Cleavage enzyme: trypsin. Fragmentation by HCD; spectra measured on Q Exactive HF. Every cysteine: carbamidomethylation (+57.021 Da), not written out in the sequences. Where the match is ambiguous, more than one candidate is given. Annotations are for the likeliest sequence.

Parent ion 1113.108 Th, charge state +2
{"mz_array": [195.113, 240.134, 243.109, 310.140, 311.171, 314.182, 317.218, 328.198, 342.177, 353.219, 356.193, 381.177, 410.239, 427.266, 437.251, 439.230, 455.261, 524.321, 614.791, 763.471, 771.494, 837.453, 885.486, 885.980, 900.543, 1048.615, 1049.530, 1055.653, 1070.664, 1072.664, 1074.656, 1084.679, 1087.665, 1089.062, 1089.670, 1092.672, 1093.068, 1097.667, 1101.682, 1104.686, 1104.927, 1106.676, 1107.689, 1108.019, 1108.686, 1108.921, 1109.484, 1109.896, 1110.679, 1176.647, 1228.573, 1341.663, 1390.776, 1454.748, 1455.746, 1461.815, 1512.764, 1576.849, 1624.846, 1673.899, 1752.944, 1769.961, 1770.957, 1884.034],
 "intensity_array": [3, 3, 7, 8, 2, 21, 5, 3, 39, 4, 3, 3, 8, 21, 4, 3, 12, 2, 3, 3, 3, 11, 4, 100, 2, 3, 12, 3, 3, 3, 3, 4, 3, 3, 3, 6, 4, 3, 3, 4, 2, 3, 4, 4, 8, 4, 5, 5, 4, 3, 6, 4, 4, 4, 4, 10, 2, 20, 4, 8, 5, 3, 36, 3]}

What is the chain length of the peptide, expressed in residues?
22 residues in total.

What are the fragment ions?
y3 +GIK = 317.218; y7 = 771.494; y8 +E = 900.543; y10 +EF = 1176.647; y12 +TL = 1390.776; y13 +A = 1461.815; y14 +N(deam) = 1576.849; y15 +P = 1673.899; y15++ = 837.453; y16 +P = 1770.957; y16++ = 885.980; y17 +I = 1884.034; b4 = 243.109; b5 +V = 342.177; b6 +I = 455.261; y16-H2O = 1752.944; b6-H2O = 437.251; a5 = 314.182; a6 = 427.266; internal PP = 195.113; internal PPN(deam) = 310.140; internal PPN(deam)A = 381.177

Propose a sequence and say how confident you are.
GAGGVIPPN(deam)ATLEFEVELLGIK
Probability: 0.99

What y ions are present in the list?
y3, y7, y8, y10, y12, y13, y14, y15, y16 and y17.